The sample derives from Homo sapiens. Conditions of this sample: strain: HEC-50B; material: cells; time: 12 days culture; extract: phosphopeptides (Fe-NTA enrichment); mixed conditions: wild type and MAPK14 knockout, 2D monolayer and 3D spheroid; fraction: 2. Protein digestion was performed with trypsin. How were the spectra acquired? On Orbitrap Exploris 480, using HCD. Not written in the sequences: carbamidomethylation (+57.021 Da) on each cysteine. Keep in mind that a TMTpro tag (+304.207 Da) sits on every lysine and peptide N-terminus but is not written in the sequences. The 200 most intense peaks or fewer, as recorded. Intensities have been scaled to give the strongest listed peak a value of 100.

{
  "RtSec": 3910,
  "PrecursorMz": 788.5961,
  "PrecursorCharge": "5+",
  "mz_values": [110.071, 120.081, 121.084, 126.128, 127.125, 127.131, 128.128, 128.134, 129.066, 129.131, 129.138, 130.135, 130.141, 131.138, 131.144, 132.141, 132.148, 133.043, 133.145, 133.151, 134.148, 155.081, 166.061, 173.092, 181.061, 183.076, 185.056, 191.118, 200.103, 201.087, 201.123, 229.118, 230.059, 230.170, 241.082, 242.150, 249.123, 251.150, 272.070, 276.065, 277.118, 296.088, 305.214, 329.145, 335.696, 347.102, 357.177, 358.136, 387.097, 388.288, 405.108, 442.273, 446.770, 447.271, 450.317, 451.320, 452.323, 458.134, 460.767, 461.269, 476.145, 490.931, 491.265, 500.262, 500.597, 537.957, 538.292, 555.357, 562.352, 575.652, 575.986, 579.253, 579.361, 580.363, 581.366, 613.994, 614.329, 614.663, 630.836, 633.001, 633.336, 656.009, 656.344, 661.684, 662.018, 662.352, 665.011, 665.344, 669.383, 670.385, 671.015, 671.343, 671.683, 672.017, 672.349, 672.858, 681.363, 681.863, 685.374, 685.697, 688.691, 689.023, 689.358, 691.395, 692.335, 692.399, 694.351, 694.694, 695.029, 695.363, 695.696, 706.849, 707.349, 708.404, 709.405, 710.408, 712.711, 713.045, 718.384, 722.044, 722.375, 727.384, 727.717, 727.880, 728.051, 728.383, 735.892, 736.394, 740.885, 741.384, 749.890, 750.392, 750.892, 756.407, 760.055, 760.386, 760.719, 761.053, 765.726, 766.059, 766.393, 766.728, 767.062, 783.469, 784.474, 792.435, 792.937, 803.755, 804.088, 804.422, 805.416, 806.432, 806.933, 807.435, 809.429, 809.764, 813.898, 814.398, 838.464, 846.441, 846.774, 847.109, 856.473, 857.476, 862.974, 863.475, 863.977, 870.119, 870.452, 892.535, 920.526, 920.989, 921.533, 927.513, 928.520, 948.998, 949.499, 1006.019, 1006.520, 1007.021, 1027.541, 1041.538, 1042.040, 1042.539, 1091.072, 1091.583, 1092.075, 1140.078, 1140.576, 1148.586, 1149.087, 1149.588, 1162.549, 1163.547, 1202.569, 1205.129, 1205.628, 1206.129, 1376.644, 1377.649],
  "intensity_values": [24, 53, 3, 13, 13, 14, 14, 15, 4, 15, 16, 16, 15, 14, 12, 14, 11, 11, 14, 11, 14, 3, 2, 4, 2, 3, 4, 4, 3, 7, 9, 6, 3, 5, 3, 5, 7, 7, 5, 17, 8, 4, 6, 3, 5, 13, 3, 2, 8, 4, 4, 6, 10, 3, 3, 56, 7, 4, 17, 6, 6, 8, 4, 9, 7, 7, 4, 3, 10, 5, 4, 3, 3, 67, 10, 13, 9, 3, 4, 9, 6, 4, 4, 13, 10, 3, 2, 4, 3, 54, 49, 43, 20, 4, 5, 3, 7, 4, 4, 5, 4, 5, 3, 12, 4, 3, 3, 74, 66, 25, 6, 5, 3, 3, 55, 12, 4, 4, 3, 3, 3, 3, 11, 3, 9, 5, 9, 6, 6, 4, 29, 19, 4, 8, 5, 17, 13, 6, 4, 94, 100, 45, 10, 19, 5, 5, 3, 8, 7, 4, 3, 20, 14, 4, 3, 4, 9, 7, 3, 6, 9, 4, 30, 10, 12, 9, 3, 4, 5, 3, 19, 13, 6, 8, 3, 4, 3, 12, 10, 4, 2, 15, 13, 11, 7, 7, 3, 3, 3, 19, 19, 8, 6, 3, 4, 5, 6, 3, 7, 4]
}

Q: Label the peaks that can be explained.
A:
m/z 451.320: y1
m/z 580.363: y2
m/z 709.405: y3
m/z 856.473: y4
m/z 927.513: y5
m/z 1202.569: y7
m/z 442.273: b1
m/z 555.357: b2
m/z 670.385: b3
m/z 335.696: b3²⁺
m/z 783.469: b4
m/z 920.526: b5
m/z 460.767: b5²⁺
m/z 630.836: b8²⁺
m/z 681.363: b9²⁺
m/z 749.890: b10²⁺
m/z 500.262: b10³⁺
m/z 806.432: b11²⁺
m/z 537.957: b11³⁺
m/z 862.974: b12²⁺
m/z 575.652: b12³⁺
m/z 613.994: b13³⁺
m/z 948.998: b14²⁺
m/z 633.001: b14³⁺
m/z 1006.019: b15²⁺
m/z 671.015: b15³⁺
m/z 1041.538: b16²⁺
m/z 694.694: b16³⁺
m/z 1091.072: b17²⁺
m/z 727.717: b17³⁺
m/z 1148.586: b18²⁺
m/z 766.059: b18³⁺
m/z 1205.129: b19²⁺
m/z 803.755: b19³⁺
m/z 846.441: b20³⁺
m/z 870.119: b21³⁺
m/z 562.352: y2-H2O
m/z 691.395: y3-H2O
m/z 838.464: y4-H2O
m/z 740.885: b10-H2O²⁺
m/z 1140.078: b18-NH3²⁺
m/z 892.535: a5
m/z 173.092: internal AE-CO
m/z 183.076: internal AE-H2O
m/z 200.103: internal QA
m/z 201.087: internal AE
m/z 201.123: internal ID-CO
m/z 229.118: internal ID
m/z 242.150: internal LQ
m/z 249.123: internal FE-CO
m/z 251.150: internal IH
m/z 276.065: internal CD
m/z 277.118: internal FE
m/z 329.145: internal QAE
m/z 347.102: internal CDA
m/z 357.177: internal DLQ
m/z 358.136: internal DGNA
m/z 387.097: internal ECD-H2O
m/z 405.108: internal ECD
m/z 476.145: internal AECD
m/z 579.253: internal PENTH
m/z 692.335: internal PENTHI
m/z 110.071: Imm-H
m/z 120.081: Imm-F
m/z 133.043: Imm-C(cam)
m/z 305.214: tag ion
m/z 126.128: reporter
m/z 127.125: reporter
m/z 127.131: reporter
m/z 128.128: reporter
m/z 128.134: reporter
m/z 129.131: reporter
m/z 129.138: reporter
m/z 130.135: reporter
m/z 130.141: reporter
m/z 131.138: reporter
m/z 131.144: reporter
m/z 132.141: reporter
m/z 132.148: reporter
m/z 133.145: reporter
m/z 133.151: reporter
m/z 134.148: reporter
m/z 121.084: Imm-F+i
m/z 452.323: y1+i
m/z 461.269: b5²⁺+i
m/z 500.597: b10³⁺+i
m/z 538.292: b11³⁺+i
m/z 575.986: b12³⁺+i
m/z 581.366: y2+i
m/z 614.329: b13³⁺+i
m/z 614.663: b13³⁺+2i
m/z 633.336: b14³⁺+i
m/z 681.863: b9²⁺+i
m/z 692.399: y3-H2O+i
m/z 695.029: b16³⁺+i
m/z 695.363: b16³⁺+2i
m/z 695.696: b16³⁺+3i
m/z 710.408: y3+i
m/z 728.051: b17³⁺+i
m/z 728.383: b17³⁺+2i
m/z 741.384: b10-H2O²⁺+i
m/z 750.392: b10²⁺+i
m/z 750.892: b10²⁺+2i
m/z 766.393: b18³⁺+i
m/z 766.728: b18³⁺+2i
m/z 767.062: b18³⁺+3i
m/z 784.474: b4+i
m/z 804.088: b19³⁺+i
m/z 804.422: b19³⁺+2i
m/z 806.933: b11²⁺+i
m/z 807.435: b11²⁺+2i
m/z 846.774: b20³⁺+i
m/z 847.109: b20³⁺+2i
m/z 857.476: y4+i
m/z 863.475: b12²⁺+i
m/z 863.977: b12²⁺+2i
m/z 870.452: b21³⁺+i
m/z 921.533: b5+i
m/z 928.520: y5+i
m/z 949.499: b14²⁺+i
m/z 1006.520: b15²⁺+i
m/z 1007.021: b15²⁺+2i
m/z 1042.040: b16²⁺+i
m/z 1042.539: b16²⁺+2i
m/z 1091.583: b17²⁺+i
m/z 1092.075: b17²⁺+2i
m/z 1140.576: b18-NH3²⁺+i
m/z 1149.087: b18²⁺+i
m/z 1149.588: b18²⁺+2i
m/z 1205.628: b19²⁺+i
m/z 1206.129: b19²⁺+2i

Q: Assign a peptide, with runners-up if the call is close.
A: HIDIHPENTHILDGNAVDLQAECDAFEEK (prob. 99%)

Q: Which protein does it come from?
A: Glucosamine-6-phosphate deaminase 1 (GNPDA1, P46926), residues 96 to 124.

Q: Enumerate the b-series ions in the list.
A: b1, b2, b3, b4, b5, b8, b9, b10, b11, b12, b13, b14, b15, b16, b17, b18, b19, b20 and b21.

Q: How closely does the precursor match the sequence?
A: The m/z calculates to 788.5953, so the error is +1.0 ppm.